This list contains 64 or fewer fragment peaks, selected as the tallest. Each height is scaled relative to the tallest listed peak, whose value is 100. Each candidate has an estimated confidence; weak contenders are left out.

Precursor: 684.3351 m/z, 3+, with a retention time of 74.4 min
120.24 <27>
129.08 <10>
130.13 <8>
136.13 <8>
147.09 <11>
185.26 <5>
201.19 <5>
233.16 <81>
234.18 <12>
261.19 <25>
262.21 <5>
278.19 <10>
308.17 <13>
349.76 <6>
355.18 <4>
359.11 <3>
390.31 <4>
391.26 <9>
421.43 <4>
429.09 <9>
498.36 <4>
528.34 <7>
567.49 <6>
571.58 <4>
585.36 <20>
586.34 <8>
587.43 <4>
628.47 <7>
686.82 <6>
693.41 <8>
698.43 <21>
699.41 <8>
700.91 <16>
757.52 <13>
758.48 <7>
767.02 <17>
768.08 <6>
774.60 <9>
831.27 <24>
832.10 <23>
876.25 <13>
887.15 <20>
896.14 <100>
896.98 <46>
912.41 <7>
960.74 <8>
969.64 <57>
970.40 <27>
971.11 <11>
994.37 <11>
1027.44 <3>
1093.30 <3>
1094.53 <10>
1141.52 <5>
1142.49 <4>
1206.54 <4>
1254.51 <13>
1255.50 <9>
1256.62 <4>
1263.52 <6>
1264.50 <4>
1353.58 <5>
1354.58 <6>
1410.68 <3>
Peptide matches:
* LFEEFRDSDDVLGHIMK [confident, 99%]
Chemical formula: C91H139N23O29S
Precursor error: +0.2 ppm
Cleavages seen: 14 of 16
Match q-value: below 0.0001
From protein: Protein timeless homolog (TIMELESS, Q9UNS1)
Position in protein: 900-916
Order not fixed by the main ion series: R6-S8
Fragment annotation: y1 +K (147.09), y2 +M (278.19), y3 +I (391.26), y4 +H (528.34), y5 +G (585.36), y6 +L (698.43), y6^2 (349.76), y8 +DV (912.41), y9 +D (1027.44), y12^2 +RDS (693.41), y13^2 +F (767.02), y15^2 +EE (896.14), y16^2 +F (969.64), b2 +LF (261.19), b3 +E (390.31), b10 (1254.51), b11 +V (1353.58), y1-18 (129.08), a2 (233.16), b14^2 or y14^2 (831.27), y15-18^2 or b15^2 (887.15), immonium F (120.24), y5 isotope (586.34), y6 isotope (699.41), b10 isotope (1255.50)

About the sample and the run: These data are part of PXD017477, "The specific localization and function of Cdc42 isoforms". The sample was prepared from Homo sapiens. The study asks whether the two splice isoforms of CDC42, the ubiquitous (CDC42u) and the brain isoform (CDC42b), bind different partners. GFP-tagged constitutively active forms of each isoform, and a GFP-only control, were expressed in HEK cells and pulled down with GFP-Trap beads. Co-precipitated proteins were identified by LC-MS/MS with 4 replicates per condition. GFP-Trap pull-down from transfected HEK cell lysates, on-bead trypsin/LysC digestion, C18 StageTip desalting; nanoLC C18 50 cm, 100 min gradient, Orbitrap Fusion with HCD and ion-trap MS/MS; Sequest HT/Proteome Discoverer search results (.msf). The sample: strain: HEK; material: cell lysate; extract: GFP-Trap immunoprecipitation, on-bead trypsin/LysC digest; time: 2 days after transfection. Digestion protease: trypsin. Fragmentation by HCD; spectra measured on Orbitrap Fusion. Fragment masses are of low resolution, good to about 0.5 m/z.